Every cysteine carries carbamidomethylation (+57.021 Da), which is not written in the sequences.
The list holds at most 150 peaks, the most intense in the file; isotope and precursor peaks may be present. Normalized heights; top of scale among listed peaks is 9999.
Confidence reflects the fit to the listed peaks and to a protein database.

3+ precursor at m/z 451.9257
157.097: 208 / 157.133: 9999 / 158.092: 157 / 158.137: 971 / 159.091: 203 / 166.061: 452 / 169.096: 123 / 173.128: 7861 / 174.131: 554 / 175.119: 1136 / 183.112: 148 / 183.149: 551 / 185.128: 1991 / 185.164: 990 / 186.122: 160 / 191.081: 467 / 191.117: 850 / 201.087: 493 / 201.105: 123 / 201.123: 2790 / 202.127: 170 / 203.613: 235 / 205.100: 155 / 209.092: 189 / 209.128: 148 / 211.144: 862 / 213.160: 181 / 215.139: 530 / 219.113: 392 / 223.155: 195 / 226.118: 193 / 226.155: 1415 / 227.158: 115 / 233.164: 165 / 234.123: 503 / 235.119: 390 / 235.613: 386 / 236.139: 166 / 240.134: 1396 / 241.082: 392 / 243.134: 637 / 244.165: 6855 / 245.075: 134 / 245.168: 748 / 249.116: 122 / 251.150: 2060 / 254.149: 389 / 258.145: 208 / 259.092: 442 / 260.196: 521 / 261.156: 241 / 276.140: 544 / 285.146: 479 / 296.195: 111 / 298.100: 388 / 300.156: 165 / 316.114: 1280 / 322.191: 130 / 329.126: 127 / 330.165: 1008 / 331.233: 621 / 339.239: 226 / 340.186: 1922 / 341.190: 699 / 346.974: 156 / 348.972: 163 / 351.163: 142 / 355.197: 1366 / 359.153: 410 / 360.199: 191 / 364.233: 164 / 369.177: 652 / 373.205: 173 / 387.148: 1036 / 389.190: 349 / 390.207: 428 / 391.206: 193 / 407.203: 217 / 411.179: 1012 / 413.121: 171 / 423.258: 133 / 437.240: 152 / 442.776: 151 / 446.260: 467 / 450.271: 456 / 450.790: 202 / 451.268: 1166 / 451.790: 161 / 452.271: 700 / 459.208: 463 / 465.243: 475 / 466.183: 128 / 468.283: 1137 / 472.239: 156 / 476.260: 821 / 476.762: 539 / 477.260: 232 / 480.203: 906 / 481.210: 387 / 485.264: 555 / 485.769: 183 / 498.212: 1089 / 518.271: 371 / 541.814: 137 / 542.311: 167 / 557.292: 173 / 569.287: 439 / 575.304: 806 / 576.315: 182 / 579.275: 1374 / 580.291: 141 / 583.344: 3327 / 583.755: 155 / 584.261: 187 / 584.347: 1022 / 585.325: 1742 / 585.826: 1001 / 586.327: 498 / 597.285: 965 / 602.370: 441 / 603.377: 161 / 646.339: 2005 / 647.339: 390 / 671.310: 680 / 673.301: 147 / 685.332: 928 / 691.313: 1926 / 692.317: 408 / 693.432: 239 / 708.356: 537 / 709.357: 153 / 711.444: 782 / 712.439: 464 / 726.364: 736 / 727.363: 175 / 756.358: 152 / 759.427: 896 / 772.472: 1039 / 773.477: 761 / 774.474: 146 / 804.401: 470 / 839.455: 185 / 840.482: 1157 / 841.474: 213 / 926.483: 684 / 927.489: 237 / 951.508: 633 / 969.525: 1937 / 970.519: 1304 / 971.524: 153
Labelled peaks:
244.165  y2
373.205  y3
583.344  y5
711.444  y6
840.482  y7
969.525  y8
485.264  y8 2+
585.325  y10 2+
185.128  b2
226.155  y2-H2O
355.197  y3-H2O
468.283  y4-H2O
693.432  y6-H2O
951.508  y8-H2O
476.260  y8-H2O 2+
576.315  y10-H2O 2+
254.149  b3-H2O
157.133  a2
330.165  int SLE
339.239  int KPL
340.186  int PLE
437.240  int PLEP
459.208  int SLEE
158.137  a2 M+1
227.158  y2-H2O M+1
245.168  y2 M+1
341.190  int PLE M+1
476.762  y8-H2O 2+ M+1
477.260  y8-H2O 2+ M+2
485.769  y8 2+ M+1
584.347  y5 M+1
585.826  y10 2+ M+1
586.327  y10 2+ M+2
Peptide call: AISLEEKPLEPK [99%]
Modifications: none; Molecular formula: C61H104N14O20; Mass error: +0.1 ppm; Explained intensity: 41%; Cleavages seen: 7 of 11; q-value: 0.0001; From protein: Glucose-1-phosphate thymidylyltransferase (rmlA, Q9HU22); Residues: 156-167

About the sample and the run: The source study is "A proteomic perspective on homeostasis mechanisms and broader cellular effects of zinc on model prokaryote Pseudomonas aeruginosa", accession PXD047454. The sample analysed here came from Pseudomonas aeruginosa PAO1. Conditions of this sample: material: cells; medium: M9 minimal medium; time: 16 h (mid-log phase). The protein sample was treated with trypsin for digestion. Instrument: Q Exactive.